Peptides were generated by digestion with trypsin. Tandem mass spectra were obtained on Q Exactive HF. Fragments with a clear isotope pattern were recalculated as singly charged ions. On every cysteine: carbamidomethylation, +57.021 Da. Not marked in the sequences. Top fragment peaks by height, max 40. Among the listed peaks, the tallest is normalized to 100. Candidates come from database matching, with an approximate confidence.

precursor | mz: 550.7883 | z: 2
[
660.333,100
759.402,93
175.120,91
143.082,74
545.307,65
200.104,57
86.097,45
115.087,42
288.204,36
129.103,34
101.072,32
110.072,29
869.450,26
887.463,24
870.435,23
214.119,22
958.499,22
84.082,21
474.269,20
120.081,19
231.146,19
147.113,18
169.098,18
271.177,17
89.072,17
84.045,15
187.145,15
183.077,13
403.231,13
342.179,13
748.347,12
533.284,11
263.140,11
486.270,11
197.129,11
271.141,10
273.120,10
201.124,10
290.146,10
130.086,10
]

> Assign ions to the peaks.
175.12 [y1], 290.15 [y2], 403.23 [y3], 474.27 [y4], 545.31 [y5], 660.33 [y6], 759.40 [y7], 887.46 [y8], 958.50 [y9], 143.08 [b2], 214.12 [b3], 342.18 [b4], 273.12 [y2-17], 869.45 [y8-18], 870.44 [y8-17], 115.09 [a2], 200.10 [internal-AQ], 271.14 [internal-AAQ], 84.05 [Q-17 immonium], 86.10 [L/I immonium], 101.07 [Q immonium]

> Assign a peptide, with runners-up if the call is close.
AAAQVDAAIDR
Chance of being right: 99%